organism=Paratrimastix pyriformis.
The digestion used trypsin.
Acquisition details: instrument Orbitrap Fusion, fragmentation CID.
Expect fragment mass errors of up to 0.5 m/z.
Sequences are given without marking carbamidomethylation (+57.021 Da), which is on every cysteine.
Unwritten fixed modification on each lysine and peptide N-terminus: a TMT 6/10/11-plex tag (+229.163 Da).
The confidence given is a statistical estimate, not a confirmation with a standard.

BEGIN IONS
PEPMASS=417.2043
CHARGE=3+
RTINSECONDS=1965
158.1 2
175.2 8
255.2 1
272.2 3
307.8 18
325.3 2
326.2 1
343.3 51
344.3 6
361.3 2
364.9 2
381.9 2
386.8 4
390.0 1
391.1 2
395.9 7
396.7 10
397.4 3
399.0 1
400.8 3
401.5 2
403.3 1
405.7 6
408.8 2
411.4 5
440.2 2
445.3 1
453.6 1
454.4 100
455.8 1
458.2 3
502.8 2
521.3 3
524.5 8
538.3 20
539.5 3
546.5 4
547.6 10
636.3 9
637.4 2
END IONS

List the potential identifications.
{"MCDRDPAR": "secure"}

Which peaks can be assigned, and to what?
175.2 -> y_1, 307.8 -> y_5²⁺, 325.3 -> y_3-H2O, 343.3 -> y_3, 396.7 -> b_4²⁺, 440.2 -> y_4-H2O, 454.4 -> b_5²⁺, 458.2 -> y_4, 502.8 -> b_6²⁺, 521.3 -> b_2, 538.3 -> b_7²⁺, 636.3 -> b_3, 637.4 -> b_3 iso1

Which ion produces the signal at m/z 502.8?
m/z 502.8 represents b_6²⁺, namely the first 6 residues (MCDRDP), charge 2+.